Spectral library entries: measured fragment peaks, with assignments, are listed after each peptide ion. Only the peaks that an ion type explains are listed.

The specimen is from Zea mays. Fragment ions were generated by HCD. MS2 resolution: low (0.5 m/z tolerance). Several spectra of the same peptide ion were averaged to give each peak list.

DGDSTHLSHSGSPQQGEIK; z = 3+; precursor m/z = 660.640
147.10 51 y1
260.26 48 y2
288.21 24 b3
400.40 100 y7++
446.50 42 y4
475.68 23 b9++
519.51 37 b10++
582.35 56 b12-H2O++
584.45 47 y11++
612.22 26 b18+++
613.25 65 b6
622.56 47 y18+++
639.96 25 b13++
655.06 86 parent-H2O+++
684.59 33 y13++
702.43 23 y6
704.14 40 b14++
726.43 27 b7
767.98 34 b15++
796.61 46 b16++
799.55 94 y7
800.57 31 y7 13C
803.77 29 y15++
847.27 40 y16++
943.60 50 y9
950.60 32 b9
1030.61 46 y10
1031.75 27 y10 13C
Probability: 0.99

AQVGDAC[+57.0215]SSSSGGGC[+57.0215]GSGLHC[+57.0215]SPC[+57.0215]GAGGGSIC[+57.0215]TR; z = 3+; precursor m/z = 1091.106
183.11 36 b2-NH3
200.12 100 b2
299.23 12 b3
436.30 16 y3
453.30 15 b5-H2O
454.30 18 b5-NH3
542.38 9 b6
750.53 13 y7
788.83 10 y15++
807.48 40 y8
808.50 14 y8 13C
874.15 14 y17++
935.52 31 y10
936.46 10 y10 13C
946.26 21 y19++
1026.42 15 y20++
1054.78 25 y21++
1083.29 34 y22++
1095.57 9 y11
1111.75 52 y23++
1155.32 52 y24++
1192.59 73 y12
1193.60 32 y12 13C
1198.88 49 y25++
1242.35 45 y26++
1276.77 18 y27-H2O++
1279.65 41 y13
1280.62 21 y13 13C
1285.87 79 y27++
1356.78 13 y28-H2O++
1365.85 46 y28++
1401.42 59 y29++
1439.62 33 y14
1440.69 22 y14 13C
1459.05 15 y30++
1487.43 71 y31++
1536.97 38 y32++
1576.80 17 y15
1577.87 13 y15 13C
Probability: 0.99